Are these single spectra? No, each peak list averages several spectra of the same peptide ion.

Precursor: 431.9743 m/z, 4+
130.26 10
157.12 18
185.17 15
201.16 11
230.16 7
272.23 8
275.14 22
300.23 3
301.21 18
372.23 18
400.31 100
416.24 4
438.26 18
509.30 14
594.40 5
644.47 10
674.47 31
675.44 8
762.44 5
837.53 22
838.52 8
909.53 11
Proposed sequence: FIVGDGDLAYHHPGVK
Confidence: 0.90
PTMs: none
Molecular formula: C80H117N21O22
Share of listed intensity explained: 49%
Backbone bonds with an ion: 3 of 15
Order taken from the database: F1-A9, P13-K16
Labelled peaks:
400.31,y4
674.47,y6
837.53,y7
130.26,y1-NH3
675.44,y6 M+1
838.52,y7 M+1

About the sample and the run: Sample species: Zea mays. Spectra were acquired by HCD fragmentation. Low-resolution MS/MS; allow 0.5 m/z on fragment masses.